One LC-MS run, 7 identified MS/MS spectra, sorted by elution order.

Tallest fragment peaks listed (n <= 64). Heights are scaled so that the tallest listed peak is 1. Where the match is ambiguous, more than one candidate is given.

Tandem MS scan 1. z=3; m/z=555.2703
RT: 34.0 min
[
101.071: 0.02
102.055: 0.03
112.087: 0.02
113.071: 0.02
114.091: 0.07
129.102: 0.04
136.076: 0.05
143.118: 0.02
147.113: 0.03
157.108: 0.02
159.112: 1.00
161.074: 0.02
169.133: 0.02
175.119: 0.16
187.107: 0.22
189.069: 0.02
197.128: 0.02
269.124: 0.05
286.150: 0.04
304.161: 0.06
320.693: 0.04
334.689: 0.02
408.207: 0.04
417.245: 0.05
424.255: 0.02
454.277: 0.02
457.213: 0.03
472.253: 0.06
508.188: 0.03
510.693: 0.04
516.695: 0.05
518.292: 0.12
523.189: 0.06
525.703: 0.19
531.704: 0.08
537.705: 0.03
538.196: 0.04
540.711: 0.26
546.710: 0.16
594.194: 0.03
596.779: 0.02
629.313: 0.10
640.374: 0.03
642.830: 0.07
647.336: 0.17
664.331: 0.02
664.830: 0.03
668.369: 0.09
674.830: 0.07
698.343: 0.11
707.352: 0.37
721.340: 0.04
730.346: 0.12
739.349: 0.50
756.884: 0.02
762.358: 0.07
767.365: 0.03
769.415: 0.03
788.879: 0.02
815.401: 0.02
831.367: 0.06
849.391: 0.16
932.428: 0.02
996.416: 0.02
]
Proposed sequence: SVERPVM(ox)SDETIER
ID confidence: secure
Backbone bonds with an ion: 12 of 13
Neutral mass: 1662.789 Da
Fragment matches:
[
101.071: 0.02 [?]
102.055: 0.03 [imm E]
112.087: 0.02 [imm R-NH3]
113.071: 0.02 [?]
114.091: 0.07 [?]
129.102: 0.04 [?]
136.076: 0.05 [?]
143.118: 0.02 [?]
147.113: 0.03 [?]
157.108: 0.02 [y1-H2O]
159.112: 1.00 [a2]
161.074: 0.02 [?]
169.133: 0.02 [PV-CO internal]
175.119: 0.16 [y1]
187.107: 0.22 [b2]
189.069: 0.02 [?]
197.128: 0.02 [PV internal]
269.124: 0.05 [?]
286.150: 0.04 [y2-H2O]
304.161: 0.06 [y2]
320.693: 0.04 [?]
334.689: 0.02 [b6++]
408.207: 0.04 [b7++]
417.245: 0.05 [y3]
424.255: 0.02 [?]
454.277: 0.02 [?]
457.213: 0.03 [?]
472.253: 0.06 [b4]
508.188: 0.03 [?]
510.693: 0.04 [?]
516.695: 0.05 [?]
518.292: 0.12 [y4]
523.189: 0.06 [?]
525.703: 0.19 [?]
531.704: 0.08 [?]
537.705: 0.03 [?]
538.196: 0.04 [?]
540.711: 0.26 [?]
546.710: 0.16 [?]
594.194: 0.03 [?]
596.779: 0.02 [y10++]
629.313: 0.10 [?]
640.374: 0.03 [a6]
642.830: 0.07 [y11-CH4SO++]
647.336: 0.17 [y5]
664.331: 0.02 [?]
664.830: 0.03 [?]
668.369: 0.09 [b6]
674.830: 0.07 [y11++]
698.343: 0.11 [?]
707.352: 0.37 [y12-CH4SO++]
721.340: 0.04 [?]
730.346: 0.12 [y12-H2O++]
739.349: 0.50 [y12++]
756.884: 0.02 [y13-CH4SO++]
762.358: 0.07 [y6]
767.365: 0.03 [?]
769.415: 0.03 [?]
788.879: 0.02 [y13++]
815.401: 0.02 [b7]
831.367: 0.06 [?]
849.391: 0.16 [y7]
932.428: 0.02 [y8-CH4SO]
996.416: 0.02 [y8]
]

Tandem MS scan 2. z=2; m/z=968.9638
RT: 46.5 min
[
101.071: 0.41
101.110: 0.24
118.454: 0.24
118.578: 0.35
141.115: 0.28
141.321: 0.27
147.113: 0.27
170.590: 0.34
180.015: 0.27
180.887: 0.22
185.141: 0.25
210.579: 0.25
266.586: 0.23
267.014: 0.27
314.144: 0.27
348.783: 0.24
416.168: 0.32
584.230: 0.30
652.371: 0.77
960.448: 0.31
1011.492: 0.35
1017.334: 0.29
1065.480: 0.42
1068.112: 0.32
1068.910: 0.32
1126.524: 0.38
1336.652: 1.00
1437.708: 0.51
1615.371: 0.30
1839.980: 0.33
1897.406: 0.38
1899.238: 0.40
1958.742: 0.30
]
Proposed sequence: NAQGETPIDC(cam)AQPTLGHK
ID confidence: probable
Backbone bonds with an ion: 7 of 17
Neutral mass: 1935.913 Da
Fragment matches:
[
101.071: 0.41 [imm Q]
101.110: 0.24 [?]
118.454: 0.24 [?]
118.578: 0.35 [?]
141.115: 0.28 [?]
141.321: 0.27 [?]
147.113: 0.27 [y1]
170.590: 0.34 [?]
180.015: 0.27 [?]
180.887: 0.22 [?]
185.141: 0.25 [?]
210.579: 0.25 [?]
266.586: 0.23 [?]
267.014: 0.27 [?]
314.144: 0.27 [b3]
348.783: 0.24 [?]
416.168: 0.32 [?]
584.230: 0.30 [b6-NH3]
652.371: 0.77 [y6]
960.448: 0.31 [p-NH3++]
1011.492: 0.35 [y9]
1017.334: 0.29 [?]
1065.480: 0.42 [?]
1068.112: 0.32 [?]
1068.910: 0.32 [?]
1126.524: 0.38 [y10]
1336.652: 1.00 [y12]
1437.708: 0.51 [y13]
1615.371: 0.30 [?]
1839.980: 0.33 [?]
1897.406: 0.38 [?]
1899.238: 0.40 [?]
1958.742: 0.30 [?]
]

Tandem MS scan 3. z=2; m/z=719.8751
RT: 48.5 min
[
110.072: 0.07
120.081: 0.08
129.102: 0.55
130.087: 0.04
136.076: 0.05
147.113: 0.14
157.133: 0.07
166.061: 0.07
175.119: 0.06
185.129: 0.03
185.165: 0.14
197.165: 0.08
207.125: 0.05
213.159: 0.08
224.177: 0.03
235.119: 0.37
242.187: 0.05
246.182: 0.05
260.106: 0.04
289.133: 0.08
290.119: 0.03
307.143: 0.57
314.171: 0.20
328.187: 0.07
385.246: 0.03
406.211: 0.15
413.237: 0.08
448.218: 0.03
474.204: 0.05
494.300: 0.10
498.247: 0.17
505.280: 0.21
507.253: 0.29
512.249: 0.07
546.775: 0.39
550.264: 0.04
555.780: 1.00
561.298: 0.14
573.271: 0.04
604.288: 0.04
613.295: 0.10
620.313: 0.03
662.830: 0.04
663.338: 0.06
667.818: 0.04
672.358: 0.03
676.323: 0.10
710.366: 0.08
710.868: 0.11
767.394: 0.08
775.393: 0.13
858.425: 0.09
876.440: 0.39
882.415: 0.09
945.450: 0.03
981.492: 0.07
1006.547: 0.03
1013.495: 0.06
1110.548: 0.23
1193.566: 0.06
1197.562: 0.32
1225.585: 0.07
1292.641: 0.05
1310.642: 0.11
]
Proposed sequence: KISEVDGTDTFVK
ID confidence: secure
Backbone bonds with an ion: 10 of 12
Neutral mass: 1437.736 Da
Fragment matches:
[
110.072: 0.07 [?]
120.081: 0.08 [imm F]
129.102: 0.55 [y1-H2O]
130.087: 0.04 [y1-NH3]
136.076: 0.05 [?]
147.113: 0.14 [y1]
157.133: 0.07 [?]
166.061: 0.07 [?]
175.119: 0.06 [?]
185.129: 0.03 [?]
185.165: 0.14 [?]
197.165: 0.08 [?]
207.125: 0.05 [?]
213.159: 0.08 [?]
224.177: 0.03 [b2-H2O]
235.119: 0.37 [?]
242.187: 0.05 [b2]
246.182: 0.05 [y2]
260.106: 0.04 [?]
289.133: 0.08 [?]
290.119: 0.03 [?]
307.143: 0.57 [?]
314.171: 0.20 [?]
328.187: 0.07 [?]
385.246: 0.03 [?]
406.211: 0.15 [?]
413.237: 0.08 [?]
448.218: 0.03 [?]
474.204: 0.05 [?]
494.300: 0.10 [y4]
498.247: 0.17 [?]
505.280: 0.21 [?]
507.253: 0.29 [?]
512.249: 0.07 [?]
546.775: 0.39 [?]
550.264: 0.04 [?]
555.780: 1.00 [y10++]
561.298: 0.14 [?]
573.271: 0.04 [?]
604.288: 0.04 [?]
613.295: 0.10 [?]
620.313: 0.03 [?]
662.830: 0.04 [?]
663.338: 0.06 [?]
667.818: 0.04 [?]
672.358: 0.03 [b6]
676.323: 0.10 [?]
710.366: 0.08 [y6]
710.868: 0.11 [p-H2O++]
767.394: 0.08 [y7]
775.393: 0.13 [?]
858.425: 0.09 [?]
876.440: 0.39 [?]
882.415: 0.09 [y8]
945.450: 0.03 [b9]
981.492: 0.07 [y9]
1006.547: 0.03 [?]
1013.495: 0.06 [?]
1110.548: 0.23 [y10]
1193.566: 0.06 [b11]
1197.562: 0.32 [y11]
1225.585: 0.07 [?]
1292.641: 0.05 [b12]
1310.642: 0.11 [y12]
]

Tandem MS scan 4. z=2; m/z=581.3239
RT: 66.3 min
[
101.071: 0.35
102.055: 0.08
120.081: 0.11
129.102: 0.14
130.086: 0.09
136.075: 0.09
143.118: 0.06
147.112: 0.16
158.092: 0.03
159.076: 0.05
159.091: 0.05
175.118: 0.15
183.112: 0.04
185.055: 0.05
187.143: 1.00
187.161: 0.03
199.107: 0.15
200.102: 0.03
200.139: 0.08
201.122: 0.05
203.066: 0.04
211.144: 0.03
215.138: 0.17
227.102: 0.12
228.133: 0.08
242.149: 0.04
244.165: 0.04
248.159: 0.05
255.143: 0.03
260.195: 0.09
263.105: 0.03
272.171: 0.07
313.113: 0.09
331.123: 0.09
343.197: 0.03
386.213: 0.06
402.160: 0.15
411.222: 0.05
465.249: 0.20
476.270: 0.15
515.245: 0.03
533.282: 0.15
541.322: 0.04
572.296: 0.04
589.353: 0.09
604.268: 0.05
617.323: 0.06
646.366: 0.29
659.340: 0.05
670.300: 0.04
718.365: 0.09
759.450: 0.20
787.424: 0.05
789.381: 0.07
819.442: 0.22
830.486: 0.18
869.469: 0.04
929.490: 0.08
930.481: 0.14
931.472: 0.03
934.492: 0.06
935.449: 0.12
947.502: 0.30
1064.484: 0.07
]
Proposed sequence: TIQTEISELK
ID confidence: secure
Backbone bonds with an ion: 6 of 9
Neutral mass: 1160.633 Da
Fragment matches:
[
101.071: 0.35 [imm Q]
102.055: 0.08 [imm E]
120.081: 0.11 [?]
129.102: 0.14 [y1-H2O]
130.086: 0.09 [y1-NH3]
136.075: 0.09 [?]
143.118: 0.06 [?]
147.112: 0.16 [y1]
158.092: 0.03 [?]
159.076: 0.05 [?]
159.091: 0.05 [?]
175.118: 0.15 [?]
183.112: 0.04 [?]
185.055: 0.05 [?]
187.143: 1.00 [a2]
187.161: 0.03 [?]
199.107: 0.15 [?]
200.102: 0.03 [?]
200.139: 0.08 [?]
201.122: 0.05 [?]
203.066: 0.04 [?]
211.144: 0.03 [?]
215.138: 0.17 [b2]
227.102: 0.12 [?]
228.133: 0.08 [?]
242.149: 0.04 [?]
244.165: 0.04 [?]
248.159: 0.05 [?]
255.143: 0.03 [?]
260.195: 0.09 [y2]
263.105: 0.03 [?]
272.171: 0.07 [?]
313.113: 0.09 [?]
331.123: 0.09 [?]
343.197: 0.03 [b3]
386.213: 0.06 [?]
402.160: 0.15 [?]
411.222: 0.05 [?]
465.249: 0.20 [y8-H2O++]
476.270: 0.15 [y4]
515.245: 0.03 [?]
533.282: 0.15 [?]
541.322: 0.04 [?]
572.296: 0.04 [?]
589.353: 0.09 [y5]
604.268: 0.05 [?]
617.323: 0.06 [?]
646.366: 0.29 [?]
659.340: 0.05 [?]
670.300: 0.04 [?]
718.365: 0.09 [?]
759.450: 0.20 [?]
787.424: 0.05 [?]
789.381: 0.07 [?]
819.442: 0.22 [y7]
830.486: 0.18 [?]
869.469: 0.04 [?]
929.490: 0.08 [y8-H2O]
930.481: 0.14 [y8-NH3]
931.472: 0.03 [?]
934.492: 0.06 [?]
935.449: 0.12 [?]
947.502: 0.30 [y8]
1064.484: 0.07 [?]
]

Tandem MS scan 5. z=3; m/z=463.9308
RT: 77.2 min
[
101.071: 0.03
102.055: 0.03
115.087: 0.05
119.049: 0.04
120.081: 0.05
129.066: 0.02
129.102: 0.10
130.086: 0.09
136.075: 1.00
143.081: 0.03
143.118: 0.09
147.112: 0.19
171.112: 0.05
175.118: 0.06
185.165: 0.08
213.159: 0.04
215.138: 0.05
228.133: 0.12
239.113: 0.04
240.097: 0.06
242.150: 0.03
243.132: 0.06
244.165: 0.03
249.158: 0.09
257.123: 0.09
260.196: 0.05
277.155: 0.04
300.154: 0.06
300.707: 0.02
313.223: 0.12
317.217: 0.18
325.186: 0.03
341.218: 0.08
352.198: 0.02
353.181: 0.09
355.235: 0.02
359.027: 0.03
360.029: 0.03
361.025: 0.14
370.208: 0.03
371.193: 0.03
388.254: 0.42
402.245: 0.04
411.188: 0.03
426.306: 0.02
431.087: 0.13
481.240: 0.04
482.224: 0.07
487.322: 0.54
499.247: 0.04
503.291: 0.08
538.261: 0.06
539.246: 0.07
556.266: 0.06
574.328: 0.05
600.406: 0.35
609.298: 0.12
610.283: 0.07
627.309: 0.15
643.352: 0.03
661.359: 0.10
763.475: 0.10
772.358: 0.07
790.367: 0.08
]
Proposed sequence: QQLEGAYLVAGIK
ID confidence: secure
Backbone bonds with an ion: 11 of 12
Neutral mass: 1388.771 Da
Fragment matches:
[
101.071: 0.03 [a1]
102.055: 0.03 [imm E]
115.087: 0.05 [?]
119.049: 0.04 [?]
120.081: 0.05 [?]
129.066: 0.02 [GA internal]
129.102: 0.10 [y1-H2O]
130.086: 0.09 [y1-NH3]
136.075: 1.00 [imm Y]
143.081: 0.03 [?]
143.118: 0.09 [VA-CO internal]
147.112: 0.19 [y1]
171.112: 0.05 [VA internal]
175.118: 0.06 [?]
185.165: 0.08 [LV-CO internal]
213.159: 0.04 [LV internal]
215.138: 0.05 [LE-CO internal]
228.133: 0.12 [VAG internal]
239.113: 0.04 [b2-H2O]
240.097: 0.06 [b2-NH3]
242.150: 0.03 [QL internal]
243.132: 0.06 [LE internal]
244.165: 0.03 [y5++]
249.158: 0.09 [YL-CO internal]
257.123: 0.09 [b2]
260.196: 0.05 [y2]
277.155: 0.04 [YL internal]
300.154: 0.06 [LEG internal]
300.707: 0.02 [y6++]
313.223: 0.12 [?]
317.217: 0.18 [y3]
325.186: 0.03 [?]
341.218: 0.08 [LVAG internal]
352.198: 0.02 [b3-H2O]
353.181: 0.09 [b3-NH3]
355.235: 0.02 [?]
359.027: 0.03 [?]
360.029: 0.03 [?]
361.025: 0.14 [?]
370.208: 0.03 [b3]
371.193: 0.03 [QLE internal]
388.254: 0.42 [y4]
402.245: 0.04 [?]
411.188: 0.03 [?]
426.306: 0.02 [?]
431.087: 0.13 [?]
481.240: 0.04 [b4-H2O]
482.224: 0.07 [b4-NH3]
487.322: 0.54 [y5]
499.247: 0.04 [b4]
503.291: 0.08 [?]
538.261: 0.06 [b5-H2O]
539.246: 0.07 [b5-NH3]
556.266: 0.06 [b5]
574.328: 0.05 [?]
600.406: 0.35 [y6]
609.298: 0.12 [b6-H2O]
610.283: 0.07 [b6-NH3]
627.309: 0.15 [b6]
643.352: 0.03 [?]
661.359: 0.10 [?]
763.475: 0.10 [y7]
772.358: 0.07 [b7-H2O]
790.367: 0.08 [b7]
]
Probable second peptide in the scan: AAIEETLSATLNR, charge 3, m/z 463.58; its peaks: b2 143.081, y1 175.118, y3 402.245, y4 503.291, y5 574.328, y6 661.359

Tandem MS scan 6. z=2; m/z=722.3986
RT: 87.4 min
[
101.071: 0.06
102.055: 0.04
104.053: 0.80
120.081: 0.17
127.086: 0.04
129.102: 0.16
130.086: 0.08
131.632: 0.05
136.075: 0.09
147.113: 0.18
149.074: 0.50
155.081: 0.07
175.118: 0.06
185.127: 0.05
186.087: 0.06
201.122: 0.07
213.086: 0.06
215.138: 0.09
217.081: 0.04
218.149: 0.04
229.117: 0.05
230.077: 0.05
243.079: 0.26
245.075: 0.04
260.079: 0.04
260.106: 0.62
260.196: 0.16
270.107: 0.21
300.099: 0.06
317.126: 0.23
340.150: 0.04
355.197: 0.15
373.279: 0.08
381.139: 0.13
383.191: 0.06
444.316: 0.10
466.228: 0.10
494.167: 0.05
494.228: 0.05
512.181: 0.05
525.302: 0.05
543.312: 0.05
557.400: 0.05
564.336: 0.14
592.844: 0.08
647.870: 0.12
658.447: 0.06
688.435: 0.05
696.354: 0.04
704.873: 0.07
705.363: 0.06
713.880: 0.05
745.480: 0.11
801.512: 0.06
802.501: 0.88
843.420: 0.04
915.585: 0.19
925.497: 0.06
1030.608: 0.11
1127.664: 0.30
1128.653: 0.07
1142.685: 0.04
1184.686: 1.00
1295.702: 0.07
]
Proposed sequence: MQGPDIGSTLALLK
ID confidence: secure
Backbone bonds with an ion: 12 of 13
From protein: glutamate--tRNA ligase (AXG93_1923s1220, A0A176VFJ1)
Position in protein: 550-563
Neutral mass: 1442.783 Da
Fragment matches:
[
101.071: 0.06 [imm Q]
102.055: 0.04 [?]
104.053: 0.80 [imm M]
120.081: 0.17 [?]
127.086: 0.04 [GP-CO internal]
129.102: 0.16 [y1-H2O]
130.086: 0.08 [y1-NH3]
131.632: 0.05 [?]
136.075: 0.09 [?]
147.113: 0.18 [y1]
149.074: 0.50 [?]
155.081: 0.07 [GP internal]
175.118: 0.06 [?]
185.127: 0.05 [LA internal]
186.087: 0.06 [QG internal]
201.122: 0.07 [DI-CO internal]
213.086: 0.06 [PD internal]
215.138: 0.09 [TL internal]
217.081: 0.04 [?]
218.149: 0.04 [?]
229.117: 0.05 [DI internal]
230.077: 0.05 [?]
243.079: 0.26 [b2-NH3]
245.075: 0.04 [?]
260.079: 0.04 [?]
260.106: 0.62 [b2]
260.196: 0.16 [y2]
270.107: 0.21 [GPD internal]
300.099: 0.06 [b3-NH3]
317.126: 0.23 [b3]
340.150: 0.04 [?]
355.197: 0.15 [?]
373.279: 0.08 [y3]
381.139: 0.13 [?]
383.191: 0.06 [GPDI internal]
444.316: 0.10 [y4]
466.228: 0.10 [?]
494.167: 0.05 [?]
494.228: 0.05 [?]
512.181: 0.05 [b5-NH3]
525.302: 0.05 [?]
543.312: 0.05 [?]
557.400: 0.05 [y5]
564.336: 0.14 [y11++]
592.844: 0.08 [y12++]
647.870: 0.12 [y13-H2O++]
658.447: 0.06 [y6]
688.435: 0.05 [?]
696.354: 0.04 [?]
704.873: 0.07 [?]
705.363: 0.06 [?]
713.880: 0.05 [p-NH3++]
745.480: 0.11 [y7]
801.512: 0.06 [?]
802.501: 0.88 [y8]
843.420: 0.04 [?]
915.585: 0.19 [y9]
925.497: 0.06 [?]
1030.608: 0.11 [y10]
1127.664: 0.30 [y11]
1128.653: 0.07 [?]
1142.685: 0.04 [?]
1184.686: 1.00 [y12]
1295.702: 0.07 [?]
]

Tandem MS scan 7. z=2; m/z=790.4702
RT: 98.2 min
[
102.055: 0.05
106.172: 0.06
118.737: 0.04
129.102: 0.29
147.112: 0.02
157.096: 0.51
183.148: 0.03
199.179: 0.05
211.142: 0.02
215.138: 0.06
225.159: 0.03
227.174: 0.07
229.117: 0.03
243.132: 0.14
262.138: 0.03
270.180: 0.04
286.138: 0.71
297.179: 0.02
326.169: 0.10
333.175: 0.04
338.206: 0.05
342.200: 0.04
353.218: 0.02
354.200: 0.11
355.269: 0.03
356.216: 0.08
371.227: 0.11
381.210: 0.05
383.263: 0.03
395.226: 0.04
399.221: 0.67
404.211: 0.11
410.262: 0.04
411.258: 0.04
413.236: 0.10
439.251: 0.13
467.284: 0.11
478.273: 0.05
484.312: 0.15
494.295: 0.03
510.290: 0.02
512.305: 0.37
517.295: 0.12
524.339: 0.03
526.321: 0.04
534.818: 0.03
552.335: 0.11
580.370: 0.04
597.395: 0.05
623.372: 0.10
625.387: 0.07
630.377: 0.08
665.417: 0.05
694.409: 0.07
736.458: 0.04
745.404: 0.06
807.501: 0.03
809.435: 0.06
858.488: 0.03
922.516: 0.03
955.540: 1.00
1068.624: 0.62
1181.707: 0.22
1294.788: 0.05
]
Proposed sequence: GVELILPIDILAADK
ID confidence: secure
Backbone bonds with an ion: 13 of 14
From protein: Phosphoglycerate kinase (AXG93_1543s1030, A0A176VXE6)
Position in protein: 359-373
Neutral mass: 1578.926 Da
Fragment matches:
[
102.055: 0.05 [imm E]
106.172: 0.06 [?]
118.737: 0.04 [?]
129.102: 0.29 [a2]
147.112: 0.02 [y1]
157.096: 0.51 [b2]
183.148: 0.03 [LP-CO internal]
199.179: 0.05 [LI-CO internal]
211.142: 0.02 [LP internal]
215.138: 0.06 [EL-CO internal]
225.159: 0.03 [?]
227.174: 0.07 [LI internal]
229.117: 0.03 [VE internal]
243.132: 0.14 [EL internal]
262.138: 0.03 [y2]
270.180: 0.04 [?]
286.138: 0.71 [b3]
297.179: 0.02 [?]
326.169: 0.10 [PID internal]
333.175: 0.04 [y3]
338.206: 0.05 [ELI-H2O internal]
342.200: 0.04 [VEL internal]
353.218: 0.02 [?]
354.200: 0.11 [?]
355.269: 0.03 [?]
356.216: 0.08 [ELI internal]
371.227: 0.11 [a4]
381.210: 0.05 [b4-H2O]
383.263: 0.03 [?]
395.226: 0.04 [?]
399.221: 0.67 [b4]
404.211: 0.11 [y4]
410.262: 0.04 [?]
411.258: 0.04 [?]
413.236: 0.10 [DILA internal]
439.251: 0.13 [LPID internal]
467.284: 0.11 [?]
478.273: 0.05 [y9++]
484.312: 0.15 [a5]
494.295: 0.03 [b5-H2O]
510.290: 0.02 [?]
512.305: 0.37 [b5]
517.295: 0.12 [y5]
524.339: 0.03 [?]
526.321: 0.04 [?]
534.818: 0.03 [y10++]
552.335: 0.11 [PIDIL internal]
580.370: 0.04 [?]
597.395: 0.05 [a6]
623.372: 0.10 [PIDILA internal]
625.387: 0.07 [b6]
630.377: 0.08 [y6]
665.417: 0.05 [?]
694.409: 0.07 [?]
736.458: 0.04 [?]
745.404: 0.06 [y7]
807.501: 0.03 [?]
809.435: 0.06 [?]
858.488: 0.03 [y8]
922.516: 0.03 [?]
955.540: 1.00 [y9]
1068.624: 0.62 [y10]
1181.707: 0.22 [y11]
1294.788: 0.05 [y12]
]

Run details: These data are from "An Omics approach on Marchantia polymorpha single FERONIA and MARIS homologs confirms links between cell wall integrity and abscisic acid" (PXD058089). The sample derives from Marchantia polymorpha. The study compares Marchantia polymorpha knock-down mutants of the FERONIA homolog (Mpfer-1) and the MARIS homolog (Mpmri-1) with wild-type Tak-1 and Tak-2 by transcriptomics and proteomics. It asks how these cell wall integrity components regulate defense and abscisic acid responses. The sample: run type: fraction series; material: thallus with rhizoids; pooled conditions: Tak-1, Tak-2, Mpfer-1, Mpmri-1; extract: strong cation exchange fractionation; fraction: SCX fraction 6. The peptides come from proteins digested with trypsin. Mass spectrometer Q Exactive Plus, fragmentation HCD.